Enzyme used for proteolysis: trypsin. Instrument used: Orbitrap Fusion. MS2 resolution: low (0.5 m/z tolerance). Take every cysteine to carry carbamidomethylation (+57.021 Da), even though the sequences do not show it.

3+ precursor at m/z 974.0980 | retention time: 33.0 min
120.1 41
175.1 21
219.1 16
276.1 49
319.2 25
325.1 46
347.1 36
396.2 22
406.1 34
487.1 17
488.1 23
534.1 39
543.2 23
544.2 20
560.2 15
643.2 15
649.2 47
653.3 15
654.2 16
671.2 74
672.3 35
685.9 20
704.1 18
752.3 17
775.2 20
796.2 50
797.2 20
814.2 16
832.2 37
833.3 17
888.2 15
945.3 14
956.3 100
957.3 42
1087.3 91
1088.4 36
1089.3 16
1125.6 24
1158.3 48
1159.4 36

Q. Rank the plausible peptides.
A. {"FQAPVQPGSMDSEAGIFAMCFDQSGSR": 0.99}

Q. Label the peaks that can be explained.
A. {"120.1": "immonium F", "175.1": "y1", "276.1": "b2", "319.2": "y3", "325.1": "y6^2", "347.1": "b3", "406.1": "y4", "534.1": "y5", "543.2": "b5", "643.2": "a6", "649.2": "y6", "653.3": "y11^2 or b6-H2O", "654.2": "b6-NH3", "671.2": "b6", "672.3": "b6 iso1", "752.3": "b15^2", "796.2": "y7", "797.2": "y7 iso1", "956.3": "y8", "957.3": "y8 iso1", "1087.3": "y9", "1088.4": "y9 iso1", "1125.6": "y21^2", "1158.3": "y10", "1159.4": "y10 iso1"}

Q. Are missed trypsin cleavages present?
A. Count: 0.

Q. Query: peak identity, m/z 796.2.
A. Peak m/z 796.2 -> y7: the last 7 residues (FDQSGSR), charge 1+.